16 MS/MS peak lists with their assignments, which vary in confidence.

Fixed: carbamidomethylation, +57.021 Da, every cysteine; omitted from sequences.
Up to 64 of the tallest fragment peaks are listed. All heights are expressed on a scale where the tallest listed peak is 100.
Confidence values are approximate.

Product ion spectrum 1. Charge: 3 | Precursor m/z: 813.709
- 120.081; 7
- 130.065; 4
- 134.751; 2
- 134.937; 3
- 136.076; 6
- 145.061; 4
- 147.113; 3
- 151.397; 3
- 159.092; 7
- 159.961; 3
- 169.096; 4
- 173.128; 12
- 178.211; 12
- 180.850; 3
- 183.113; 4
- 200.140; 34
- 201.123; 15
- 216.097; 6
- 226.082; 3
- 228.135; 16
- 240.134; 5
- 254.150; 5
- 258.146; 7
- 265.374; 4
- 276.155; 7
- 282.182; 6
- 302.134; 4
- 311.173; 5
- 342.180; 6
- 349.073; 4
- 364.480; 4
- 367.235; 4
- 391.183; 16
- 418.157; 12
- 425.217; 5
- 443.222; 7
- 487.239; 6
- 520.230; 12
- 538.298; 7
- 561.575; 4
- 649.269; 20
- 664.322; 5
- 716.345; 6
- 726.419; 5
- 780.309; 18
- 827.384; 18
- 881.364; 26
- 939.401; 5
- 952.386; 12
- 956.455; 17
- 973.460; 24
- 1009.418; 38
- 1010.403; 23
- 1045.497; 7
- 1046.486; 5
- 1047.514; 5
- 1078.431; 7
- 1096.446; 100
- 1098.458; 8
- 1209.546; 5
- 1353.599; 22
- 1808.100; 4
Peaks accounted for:
147.11,y1 +K
276.16,y2 +E
391.18,y3 +D
520.23,y4 +E
649.27,y5 +E
780.31,y6 +M
881.36,y7 +T
952.39,y8 +A
1009.42,y9 +G
1096.45,y10 +S
1209.55,y11 +I
1353.60,y13 +GS
228.14,b2 +NL
342.18,b3 +N
443.22,b4 +T
716.35,b6 +LC
973.46,b8 +WA
258.15,y2-H2O
1078.43,y10-H2O
425.22,b4-H2O
538.30,b5-H2O
200.14,a2
145.06,int(GS)
173.13,int(SI-CO)
183.11,int(SI-H2O)
201.12,int(SI)
216.10,int(NT)
418.16,int(CWA)
159.09,immonium W
Sequences that fit:
#1 NLNTLCWAIGSISGATMEEDEK, very high
Formula: C102H163N27O38S2 | Monoisotopic mass: 2438.1094 Da | Protein's organism: Trichoplusia ni

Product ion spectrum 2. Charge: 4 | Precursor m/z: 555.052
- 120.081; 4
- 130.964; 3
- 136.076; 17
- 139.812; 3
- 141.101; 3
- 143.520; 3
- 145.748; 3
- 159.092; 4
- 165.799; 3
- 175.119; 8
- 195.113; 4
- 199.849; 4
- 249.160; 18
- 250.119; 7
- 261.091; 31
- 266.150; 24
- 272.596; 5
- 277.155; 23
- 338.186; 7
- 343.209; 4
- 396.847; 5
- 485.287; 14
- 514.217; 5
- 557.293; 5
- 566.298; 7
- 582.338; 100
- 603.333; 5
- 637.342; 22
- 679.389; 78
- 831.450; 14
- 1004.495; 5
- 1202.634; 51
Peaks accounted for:
175.12,y1 +R
343.21,y3 +PA
485.29,y5 +AA
582.34,y6 +P
679.39,y7 +P
566.30,b10(2+)
1202.63,b11 +A
637.34,b12(2+) +A
557.29,b10-H2O(2+)
195.11,int(PP)
266.15,int(APP)
Sequences that fit:
#1 EHNIERPALAAAPPAPPAAPAR, high
Formula: C98H157N31O28 | Monoisotopic mass: 2216.1814 Da | Protein's organism: Trichoplusia ni

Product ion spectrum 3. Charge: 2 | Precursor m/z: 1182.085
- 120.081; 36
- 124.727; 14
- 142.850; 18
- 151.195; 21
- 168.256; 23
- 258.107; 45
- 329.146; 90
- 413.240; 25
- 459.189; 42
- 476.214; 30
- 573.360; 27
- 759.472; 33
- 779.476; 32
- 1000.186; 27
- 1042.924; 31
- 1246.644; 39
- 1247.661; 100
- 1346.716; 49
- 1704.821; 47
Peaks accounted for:
573.36,y5
759.47,y7 +SV
1246.64,y12
258.11,b2 +QE
329.15,b3 +A
476.21,b4 +F
459.19,b4-NH3
413.24,int(VEAL)
120.08,immonium F
Sequences that fit:
#1 QEAFLANEDVGDSLDSVEALLK, high
Formula: C102H163N25O39 | Monoisotopic mass: 2362.1540 Da

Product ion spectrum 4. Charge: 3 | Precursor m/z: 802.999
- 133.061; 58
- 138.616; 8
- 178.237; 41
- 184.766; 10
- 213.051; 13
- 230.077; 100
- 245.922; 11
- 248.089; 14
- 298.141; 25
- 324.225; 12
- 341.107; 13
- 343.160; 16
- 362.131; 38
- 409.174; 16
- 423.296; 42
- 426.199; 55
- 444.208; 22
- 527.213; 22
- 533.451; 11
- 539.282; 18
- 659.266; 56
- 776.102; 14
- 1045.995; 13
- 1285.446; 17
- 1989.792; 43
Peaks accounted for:
133.06,y1 +N
248.09,y2 +D
362.13,y4 +GG
659.27,y7 +PAE
230.08,b2 +DN
343.16,b3 +L
444.21,b4 +T
213.05,b2-NH3
426.20,b4-H2O
539.28,b5-H2O
298.14,int(EPA)
527.21,int(PAEGGD)
Sequences that fit:
#1 DNLTLWTSDTQGDGDEPAEGGDN, high
Formula: C97H143N27O45 | Monoisotopic mass: 2405.9731 Da

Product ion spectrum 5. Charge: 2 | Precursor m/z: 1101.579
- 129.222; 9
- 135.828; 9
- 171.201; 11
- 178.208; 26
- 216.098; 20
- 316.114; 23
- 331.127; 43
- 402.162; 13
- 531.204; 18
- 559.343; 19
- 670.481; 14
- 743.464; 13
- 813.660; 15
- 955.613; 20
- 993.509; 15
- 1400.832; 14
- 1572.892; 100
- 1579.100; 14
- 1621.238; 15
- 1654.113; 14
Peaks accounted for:
559.34,y5
743.46,y7 +LA
955.61,y9 +VI
1400.83,y14
1572.89,y16 +GD
216.10,b2 +SQ
331.13,b3 +D
402.16,b4 +A
531.20,b5 +E
316.11,int(DAE)
Sequences that fit:
#1 SQDAEVGDGTTSVVILAGELLK, high
Formula: C94H160N24O36 | Monoisotopic mass: 2201.1427 Da

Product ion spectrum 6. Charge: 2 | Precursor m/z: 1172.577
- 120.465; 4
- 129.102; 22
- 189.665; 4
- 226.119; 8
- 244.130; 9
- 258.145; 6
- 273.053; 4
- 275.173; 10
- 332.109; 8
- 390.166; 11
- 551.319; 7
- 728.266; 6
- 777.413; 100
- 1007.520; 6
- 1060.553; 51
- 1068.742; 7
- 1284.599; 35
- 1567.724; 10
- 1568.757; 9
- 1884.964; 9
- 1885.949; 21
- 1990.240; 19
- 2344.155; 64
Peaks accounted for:
275.17,y2 +QK
551.32,y4 +YI
777.41,y6 +PE
1060.55,y8 +PW
1884.96,y17
332.11,b3 +TDD
1284.60,b13
1567.72,b15 +PW
129.10,y1-H2O
258.15,y2-NH3
2344.16,precursor
244.13,int(DK)
390.17,int(PEY)
Sequences that fit:
#1 TDDKPSGGVAELNPWPEYIQK, high
Formula: C105H158N26O35 | Monoisotopic mass: 2343.1383 Da | Protein's organism: Trichoplusia ni

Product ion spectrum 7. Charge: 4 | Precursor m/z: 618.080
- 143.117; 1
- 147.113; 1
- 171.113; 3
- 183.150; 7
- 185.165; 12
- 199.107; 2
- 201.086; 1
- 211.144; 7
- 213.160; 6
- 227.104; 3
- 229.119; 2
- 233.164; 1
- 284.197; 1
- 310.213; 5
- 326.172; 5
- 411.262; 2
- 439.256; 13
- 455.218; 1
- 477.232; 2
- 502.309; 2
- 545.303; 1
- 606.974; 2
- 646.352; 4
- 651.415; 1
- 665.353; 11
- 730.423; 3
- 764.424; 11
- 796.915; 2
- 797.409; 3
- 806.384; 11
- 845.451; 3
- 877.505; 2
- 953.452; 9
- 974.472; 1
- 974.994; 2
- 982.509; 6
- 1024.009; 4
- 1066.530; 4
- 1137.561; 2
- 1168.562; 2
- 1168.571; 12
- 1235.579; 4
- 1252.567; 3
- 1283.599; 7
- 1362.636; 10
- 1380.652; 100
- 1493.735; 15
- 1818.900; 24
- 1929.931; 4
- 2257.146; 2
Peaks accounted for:
147.11,y1 +K
502.31,y4 +RAQ
730.42,y6 +LD
845.45,y7 +D
982.51,y8 +H
1168.57,y10 +GE
1283.60,y11 +D
1380.65,y12 +P
1493.74,y13 +L
1818.90,y16 +PEV
606.97,y16(3+)
974.47,y17(2+) +E
1024.01,y18(2+) +V
2257.15,y20 +PI
213.16,b2 +IV
310.21,b3 +P
651.42,b6 +IVE
877.51,b8 +PE
1362.64,y12-H2O
1929.93,y17-H2O
185.17,a2
183.15,int(PI-CO)
199.11,int(EP-CO)
211.14,int(PI)
227.10,int(EP)
229.12,int(VE)
326.17,int(VEP)
439.26,int(PIVE)
665.35,int(PIVEPE)
Sequences that fit:
#1 IVPIVEPEVLPDGEHDLDRAQK, very high
Formula: C109H177N29O36 | Monoisotopic mass: 2468.2911 Da

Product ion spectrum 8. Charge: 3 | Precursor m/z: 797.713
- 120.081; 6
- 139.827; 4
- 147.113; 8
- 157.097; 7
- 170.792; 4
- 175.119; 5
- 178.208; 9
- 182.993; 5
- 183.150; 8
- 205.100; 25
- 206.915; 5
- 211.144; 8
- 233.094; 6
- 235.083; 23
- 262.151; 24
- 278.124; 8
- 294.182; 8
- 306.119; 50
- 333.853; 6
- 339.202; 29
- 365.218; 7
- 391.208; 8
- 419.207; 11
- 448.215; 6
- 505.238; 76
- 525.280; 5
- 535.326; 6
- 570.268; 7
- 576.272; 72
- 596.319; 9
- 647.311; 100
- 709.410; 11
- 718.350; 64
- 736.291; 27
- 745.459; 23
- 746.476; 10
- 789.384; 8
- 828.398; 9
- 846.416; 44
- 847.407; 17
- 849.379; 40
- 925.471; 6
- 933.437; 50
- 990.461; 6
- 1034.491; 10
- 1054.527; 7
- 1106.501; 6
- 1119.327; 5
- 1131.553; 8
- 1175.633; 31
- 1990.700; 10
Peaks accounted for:
175.12,y1 +R
262.15,y2 +S
448.22,y4 +GE
505.24,y5 +G
576.27,y6 +A
647.31,y7 +A
718.35,y8 +A
789.38,y9 +A
846.42,y10 +G
933.44,y11 +S
1034.49,y12 +T
233.09,b2 +TM
828.40,b7
205.10,a2
183.15,int(PL-CO)
211.14,int(PL)
339.20,int(PLQ)
525.28,int(PLQW)
596.32,int(PLQWA)
Sequences that fit:
#1 TMPLQWALDTEATSGAAAAGGESR, very high
Formula: C100H159N29O37S | Monoisotopic mass: 2390.1172 Da | Protein's organism: Trichoplusia ni

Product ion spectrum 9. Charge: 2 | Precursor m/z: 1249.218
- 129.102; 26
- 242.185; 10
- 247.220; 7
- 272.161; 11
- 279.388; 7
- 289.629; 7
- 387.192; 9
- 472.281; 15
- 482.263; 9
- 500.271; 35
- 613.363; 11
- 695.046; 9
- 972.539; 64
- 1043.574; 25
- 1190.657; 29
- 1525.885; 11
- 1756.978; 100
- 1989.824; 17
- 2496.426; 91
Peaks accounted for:
972.54,y9
1043.57,y10 +A
1190.66,y11 +F
1756.98,y17
387.19,b4
500.27,b5 +I
613.36,b6 +L
1525.89,b15
129.10,y1-H2O
482.26,b5-H2O
472.28,a5
242.19,int(LK)
272.16,int(TGI)
Sequences that fit:
#1 VETGILKPGTIVVFAPANITTEVK, high
Formula: C115H193N27O34 | Monoisotopic mass: 2496.4203 Da

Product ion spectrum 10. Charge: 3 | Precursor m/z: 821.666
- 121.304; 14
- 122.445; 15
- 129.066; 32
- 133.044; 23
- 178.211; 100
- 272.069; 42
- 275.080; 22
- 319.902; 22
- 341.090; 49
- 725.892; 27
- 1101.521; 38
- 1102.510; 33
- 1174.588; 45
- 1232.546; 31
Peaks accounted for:
1101.52,y10
1232.55,y11 +M
272.07,b2 +[Gln->pyro-Glu]-QC
133.04,immonium C(cam)
Sequences that fit:
#1 [Gln->pyro-Glu]-QCCNSTGGHM[Oxidation]VMGDSFNSSLFK, low
#2 [Gln->pyro-Glu]-QCCNSTGGHMVM[Oxidation]GDSFNSSLFK, very low
The site of the modification is ambiguous.

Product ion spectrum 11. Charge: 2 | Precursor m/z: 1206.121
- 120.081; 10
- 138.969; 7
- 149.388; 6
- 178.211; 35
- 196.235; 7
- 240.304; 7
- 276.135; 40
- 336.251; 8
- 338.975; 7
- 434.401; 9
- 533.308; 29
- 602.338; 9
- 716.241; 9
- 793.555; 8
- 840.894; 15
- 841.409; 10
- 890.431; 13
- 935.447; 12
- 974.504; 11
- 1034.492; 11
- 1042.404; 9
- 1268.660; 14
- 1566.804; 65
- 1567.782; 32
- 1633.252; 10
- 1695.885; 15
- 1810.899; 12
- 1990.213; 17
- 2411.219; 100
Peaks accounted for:
533.31,y4
1268.66,y11
1566.80,y14 +PSN
276.14,b3 +AGF
602.34,b6 +INV
840.89,b16(2+)
890.43,b17(2+) +V
2411.22,precursor
120.08,immonium F
Sequences that fit:
#1 AGFINVDKPSNPSSHEVVSWIK, high
Formula: C109H167N29O33 | Monoisotopic mass: 2410.2281 Da

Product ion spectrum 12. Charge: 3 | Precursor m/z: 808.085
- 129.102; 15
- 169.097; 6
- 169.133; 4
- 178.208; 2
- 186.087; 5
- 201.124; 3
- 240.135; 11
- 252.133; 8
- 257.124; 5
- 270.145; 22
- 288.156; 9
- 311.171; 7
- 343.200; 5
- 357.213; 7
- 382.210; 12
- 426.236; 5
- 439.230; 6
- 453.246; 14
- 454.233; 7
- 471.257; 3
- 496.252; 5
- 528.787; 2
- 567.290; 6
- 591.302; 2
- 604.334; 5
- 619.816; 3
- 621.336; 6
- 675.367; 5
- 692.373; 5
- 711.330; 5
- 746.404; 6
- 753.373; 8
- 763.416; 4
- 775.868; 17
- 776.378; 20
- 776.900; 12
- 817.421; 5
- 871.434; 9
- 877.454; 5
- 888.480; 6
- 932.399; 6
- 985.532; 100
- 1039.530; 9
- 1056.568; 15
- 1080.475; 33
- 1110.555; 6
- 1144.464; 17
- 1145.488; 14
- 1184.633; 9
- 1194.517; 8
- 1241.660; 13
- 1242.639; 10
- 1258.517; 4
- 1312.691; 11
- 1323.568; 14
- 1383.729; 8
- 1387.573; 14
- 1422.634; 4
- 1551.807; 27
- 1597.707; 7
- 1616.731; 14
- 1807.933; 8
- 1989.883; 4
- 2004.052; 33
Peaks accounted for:
604.33,y5
675.37,y6 +A
746.40,y7 +A
888.48,y9 +AA
985.53,y10 +P
1056.57,y11 +A
528.79,y11(2+)
1184.63,y13 +GA
1241.66,y14 +G
621.34,y14(2+)
1312.69,y15 +A
1383.73,y16 +A
692.37,y16(2+)
1551.81,y18 +PA
1807.93,y22
2004.05,y24 +PV
201.12,b2 +LS
288.16,b3 +S
871.43,b10
1039.53,b12 +PA
1110.56,b13 +A
129.10,y1-H2O
270.15,b3-H2O
169.10,int(AP)
186.09,int(GGA)
240.14,int(AAP)
257.12,int(GGAA)
311.17,int(PVGG)
382.21,int(PVGGA)
453.25,int(PVGGAA)
Sequences that fit:
#1 LSSMPVGGAAPAAAGGAAPAAAAAEEKK, very high
Formula: C103H172N30O35S | Monoisotopic mass: 2421.2322 Da | Protein's organism: Trichoplusia ni

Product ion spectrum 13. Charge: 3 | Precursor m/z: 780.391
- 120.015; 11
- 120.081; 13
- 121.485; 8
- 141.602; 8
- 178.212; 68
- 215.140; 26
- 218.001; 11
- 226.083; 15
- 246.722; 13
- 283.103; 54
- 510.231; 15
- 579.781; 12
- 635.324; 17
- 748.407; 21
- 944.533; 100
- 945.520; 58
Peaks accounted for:
635.32,y6
748.41,y7 +I
944.53,y9 +PV
215.14,a2
120.08,immonium F
Sequences that fit:
#1 ELLSDFGFDGNTVPVICGSALK, low

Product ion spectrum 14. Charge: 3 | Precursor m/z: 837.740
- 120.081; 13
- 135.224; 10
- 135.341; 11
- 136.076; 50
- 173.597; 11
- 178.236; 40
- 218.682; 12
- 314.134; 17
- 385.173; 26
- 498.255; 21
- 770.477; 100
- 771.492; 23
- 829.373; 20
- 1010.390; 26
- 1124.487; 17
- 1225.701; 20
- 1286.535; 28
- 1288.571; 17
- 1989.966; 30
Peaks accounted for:
770.48,y8
1225.70,y13
1010.39,b8
1286.54,b10 +LY
314.13,b3-NH3
385.17,int(PDTA)
120.08,immonium F
136.08,immonium Y
Sequences that fit:
#1 KSDCFQEDLYPDTAAPLAALSAK, low

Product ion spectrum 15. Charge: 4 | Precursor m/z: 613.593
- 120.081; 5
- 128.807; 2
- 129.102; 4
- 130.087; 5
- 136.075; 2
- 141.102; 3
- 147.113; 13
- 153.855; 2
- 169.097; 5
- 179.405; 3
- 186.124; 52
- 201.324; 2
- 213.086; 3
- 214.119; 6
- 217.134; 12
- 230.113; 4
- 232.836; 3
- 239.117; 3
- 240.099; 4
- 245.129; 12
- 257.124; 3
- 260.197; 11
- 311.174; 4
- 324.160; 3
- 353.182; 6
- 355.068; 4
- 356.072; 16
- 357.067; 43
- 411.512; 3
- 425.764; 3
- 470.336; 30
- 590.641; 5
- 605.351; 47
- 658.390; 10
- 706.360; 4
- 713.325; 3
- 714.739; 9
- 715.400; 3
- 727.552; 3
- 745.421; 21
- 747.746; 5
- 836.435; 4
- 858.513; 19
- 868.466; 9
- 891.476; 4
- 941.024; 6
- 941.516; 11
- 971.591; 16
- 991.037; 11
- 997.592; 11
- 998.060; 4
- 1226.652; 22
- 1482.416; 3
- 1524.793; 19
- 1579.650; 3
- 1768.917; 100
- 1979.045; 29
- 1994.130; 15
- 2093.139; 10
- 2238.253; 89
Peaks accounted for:
147.11,y1 +K
260.20,y2 +I
470.34,y4 +PL
891.48,y15(2+)
941.02,y16(2+) +V
1994.13,y17 +L
2238.25,y19 +PF
214.12,b2 +NV
311.17,b3 +P
129.10,y1-H2O
130.09,y1-NH3
186.12,a2
120.08,immonium F
136.08,immonium Y
Sequences that fit:
#1 NVPFLVTHDGRTIRYPDPLIK, high
Formula: C113H179N31O30 | Monoisotopic mass: 2450.3434 Da

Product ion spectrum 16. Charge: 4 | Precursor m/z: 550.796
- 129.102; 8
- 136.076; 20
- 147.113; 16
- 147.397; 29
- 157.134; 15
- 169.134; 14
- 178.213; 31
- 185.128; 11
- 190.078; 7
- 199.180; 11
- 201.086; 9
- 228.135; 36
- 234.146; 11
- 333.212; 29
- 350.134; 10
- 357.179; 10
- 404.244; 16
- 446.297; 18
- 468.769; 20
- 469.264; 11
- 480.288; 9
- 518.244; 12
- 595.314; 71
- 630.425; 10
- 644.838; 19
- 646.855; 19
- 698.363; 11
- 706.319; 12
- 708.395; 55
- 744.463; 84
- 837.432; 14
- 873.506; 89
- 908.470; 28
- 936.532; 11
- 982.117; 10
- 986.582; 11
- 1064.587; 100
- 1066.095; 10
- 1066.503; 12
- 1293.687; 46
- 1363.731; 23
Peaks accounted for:
147.11,y1 +K
480.29,y4 +AYV
595.31,y5 +D
708.40,y6 +L
837.43,y7 +E
908.47,y8 +A
404.24,b8(2+)
936.53,b9 +E
468.77,b9(2+)
1064.59,b10 +Q
646.86,b12(2+) +LD
1363.73,b13 +A
129.10,y1-H2O
201.09,int(AE)
350.13,int(DAY)
357.18,int(QLD)
136.08,immonium Y
Sequences that fit:
#1 GKRPVPTAEQLDAELDAYVK, high
Formula: C97H158N26O32 | Monoisotopic mass: 2199.1535 Da | Protein's organism: Trichoplusia ni

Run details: Organisms in this study: Spodoptera frugiperda and Trichoplusia ni. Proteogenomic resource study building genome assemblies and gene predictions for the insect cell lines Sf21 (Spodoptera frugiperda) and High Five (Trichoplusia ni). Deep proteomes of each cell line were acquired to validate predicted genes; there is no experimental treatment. Digested with trypsin. The software merged each recognised isotope cluster into one peak at charge 1.